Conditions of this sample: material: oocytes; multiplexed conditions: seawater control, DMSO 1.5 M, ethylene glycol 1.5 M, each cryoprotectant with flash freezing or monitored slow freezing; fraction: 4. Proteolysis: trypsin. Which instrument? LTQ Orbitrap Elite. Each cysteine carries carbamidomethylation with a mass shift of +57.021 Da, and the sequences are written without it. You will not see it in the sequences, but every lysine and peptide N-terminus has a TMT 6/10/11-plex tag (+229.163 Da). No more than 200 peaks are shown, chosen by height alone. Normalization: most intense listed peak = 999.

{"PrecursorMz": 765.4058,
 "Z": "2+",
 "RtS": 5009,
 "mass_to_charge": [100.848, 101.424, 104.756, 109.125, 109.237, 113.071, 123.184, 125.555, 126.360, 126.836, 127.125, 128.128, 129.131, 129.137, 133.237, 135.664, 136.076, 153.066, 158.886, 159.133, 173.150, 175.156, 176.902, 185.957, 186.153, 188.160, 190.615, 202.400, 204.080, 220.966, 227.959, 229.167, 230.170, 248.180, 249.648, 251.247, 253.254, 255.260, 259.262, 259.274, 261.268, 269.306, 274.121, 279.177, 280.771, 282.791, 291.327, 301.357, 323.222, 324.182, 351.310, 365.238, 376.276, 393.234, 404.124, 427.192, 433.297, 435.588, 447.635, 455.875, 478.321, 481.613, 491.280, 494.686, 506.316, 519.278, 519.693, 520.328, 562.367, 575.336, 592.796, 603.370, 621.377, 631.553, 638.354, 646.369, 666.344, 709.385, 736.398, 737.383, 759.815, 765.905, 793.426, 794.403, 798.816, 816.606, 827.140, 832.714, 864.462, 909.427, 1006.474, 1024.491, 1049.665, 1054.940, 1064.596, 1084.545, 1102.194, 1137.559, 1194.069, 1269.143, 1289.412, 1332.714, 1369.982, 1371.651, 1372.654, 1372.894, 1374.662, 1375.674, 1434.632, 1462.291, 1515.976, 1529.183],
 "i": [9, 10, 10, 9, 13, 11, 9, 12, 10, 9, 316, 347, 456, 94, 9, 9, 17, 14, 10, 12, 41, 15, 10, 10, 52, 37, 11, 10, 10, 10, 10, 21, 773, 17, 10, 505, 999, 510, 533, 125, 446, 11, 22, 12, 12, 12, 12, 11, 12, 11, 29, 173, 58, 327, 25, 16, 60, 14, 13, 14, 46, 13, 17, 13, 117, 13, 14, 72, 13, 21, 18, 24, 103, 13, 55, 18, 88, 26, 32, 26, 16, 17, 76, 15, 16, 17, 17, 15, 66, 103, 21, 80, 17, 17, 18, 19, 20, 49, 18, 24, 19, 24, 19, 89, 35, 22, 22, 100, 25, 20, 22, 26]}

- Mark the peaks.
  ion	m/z
whole tag	230.170
reporter ion	129.131
reporter ion	128.128
b1	393.234
reporter ion	127.125
a1	365.238
b2	506.316
b6	909.427
y4	621.377
reporter ion	129.137
b3	666.344
y8	1024.491
y6	793.426
y3	520.328
y7	864.462
y2	433.297
y1	376.276
a3	638.354
y9	1137.559
a2	478.321
y5	736.398
b4	737.383
a4	709.385
internal-CAGD	404.124
y4-H2O	603.370
y8-H2O	1006.474
Imm-Y	136.076
b5	794.403

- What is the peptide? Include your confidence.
  YICAGDTSGK
Estimated probability: 99%

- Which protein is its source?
  PAN2 (A0A126Q9B5), residues 222 to 231; the same sequence is also encoded elsewhere (other genes: 1).

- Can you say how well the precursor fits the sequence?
  Compared with the calculated m/z (765.4053), the error amounts to +0.6 ppm.